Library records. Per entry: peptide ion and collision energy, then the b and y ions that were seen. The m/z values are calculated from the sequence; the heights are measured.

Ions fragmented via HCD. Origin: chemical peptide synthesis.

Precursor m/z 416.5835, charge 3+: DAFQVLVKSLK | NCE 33
147.113 527 y1
187.071 475 b2
260.197 175 y2
344.242 113 y6++
347.229 561 y3
475.324 616 y4
574.392 540 y5
687.476 999 y6
786.545 973 y7
914.603 124 y8

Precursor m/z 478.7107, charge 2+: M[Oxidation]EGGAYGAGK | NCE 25
147.113 130 y1
204.134 125 y2
275.171 37 y3
277.085 374 b2
332.193 165 y4
334.107 58 b3
495.256 244 y5
566.293 42 y6
623.315 192 y7
680.336 999 y8
809.379 219 y9

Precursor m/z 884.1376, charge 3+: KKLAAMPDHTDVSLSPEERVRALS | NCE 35
110.071 380 imm H
129.102 999 b2++
257.197 190 b2
351.224 45 y6++
370.281 129 b3
415.746 89 y7++
441.318 92 b4
512.355 96 b5
643.396 159 b6
672.367 63 y12++
701.442 80 y6
721.902 614 y13++
779.415 60 y14++
829.939 137 y15++
830.484 159 y7
855.476 114 b8
898.469 870 y16++
1004.508 632 y18++
1056.580 73 y9
1070.029 145 y19++
1105.547 118 y20++
1141.066 203 y21++
1197.608 219 y22++

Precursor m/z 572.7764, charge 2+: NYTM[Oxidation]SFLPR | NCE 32
175.119 130 y1
272.172 659 y2
278.114 337 b2
379.161 106 b3
383.699 37 y6++
385.256 257 y3
434.223 92 y7++
515.755 23 y8++
532.324 280 y4
619.356 943 y5
766.392 504 y6
867.439 999 y7
1030.503 28 y8